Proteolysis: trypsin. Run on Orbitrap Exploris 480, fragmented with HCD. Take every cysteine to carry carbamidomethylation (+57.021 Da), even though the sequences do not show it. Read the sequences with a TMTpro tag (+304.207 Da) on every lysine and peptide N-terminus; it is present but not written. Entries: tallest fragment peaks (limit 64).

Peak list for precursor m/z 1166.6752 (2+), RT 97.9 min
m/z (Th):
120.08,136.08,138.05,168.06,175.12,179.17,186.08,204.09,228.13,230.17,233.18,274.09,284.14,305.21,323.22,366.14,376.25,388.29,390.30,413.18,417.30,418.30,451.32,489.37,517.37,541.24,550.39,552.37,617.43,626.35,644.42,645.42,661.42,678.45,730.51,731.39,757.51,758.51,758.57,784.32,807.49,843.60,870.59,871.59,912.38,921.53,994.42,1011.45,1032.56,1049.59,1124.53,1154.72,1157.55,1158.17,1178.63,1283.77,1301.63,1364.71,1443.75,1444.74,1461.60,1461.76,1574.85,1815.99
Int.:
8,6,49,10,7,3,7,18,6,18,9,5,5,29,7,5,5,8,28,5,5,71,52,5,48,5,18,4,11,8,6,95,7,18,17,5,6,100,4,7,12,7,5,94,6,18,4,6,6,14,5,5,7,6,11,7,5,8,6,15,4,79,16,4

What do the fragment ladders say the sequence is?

The precursor ion at m/z 1166.6752 carries charge 2+, so its neutral mass is 2331.336 Da.

The y-ion series, read from the C-terminus, with a start of 19.018 (water plus a proton):
y1 451.32: +432.30 = K(+304.21)
y2 550.39: +99.07 = V
y3 678.45: +128.06 = Q
y4 807.49: +129.04 = E
y5 921.53: +114.04 = N
y6 1049.59: +128.06 = Q
y7 1178.63: +129.04 = E
y8 1364.71: +186.08 = W
y9 1461.76: +97.05 = P
y10 1574.85: +113.09 = L/I
y12 1815.99: +241.14 = a mass that would fit L/I + Q
Subtract the last y ion from the whole peptide (MH+): 516.35 = a mass that would fit L/I + V, after taking off the terminal +304.21

b ladder as read from the N-terminus, with a proton (1.007) as the base:
b1 418.30: +417.29 = L/I with the terminal +304.21
b2 517.37: +99.07 = V
b3 645.42: +128.05 = Q
b4 758.51: +113.09 = L/I
b5 871.59: +113.08 = L/I
b7 1154.72: +283.13 = a mass that would fit P + W
b8 1283.77: +129.05 = E

IVQILPWEQNEQVK, calculated mass 2331.345 Da, is the peptide that was matched. The masses do not tell L from I, so that choice is not read from the ladders.

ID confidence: confident
Fragment matches: 451.32 = y1, 550.39 = y2, 678.45 = y3, 807.49 = y4, 921.53 = y5, 1049.59 = y6, 1178.63 = y7, 1364.71 = y8, 1461.76 = y9, 731.39 = y9(2+), 1574.85 = y10, 1815.99 = y12, 418.30 = b1, 517.37 = b2, 645.42 = b3, 758.51 = b4, 871.59 = b5, 1154.72 = b7, 1283.77 = b8, 661.42 = y3-NH3, 1032.56 = y6-NH3, 1443.75 = y9-H2O, 1444.74 = y9-NH3, 390.30 = a1, 489.37 = a2, 617.43 = a3, 730.51 = a4, 843.60 = a5, 1158.17 = p-NH3(2+), 228.13 = int VQ, 284.14 = int PW, 413.18 = int PWE, 541.24 = int PWEQ, 784.32 = int PWEQNE, 305.21 = tag ion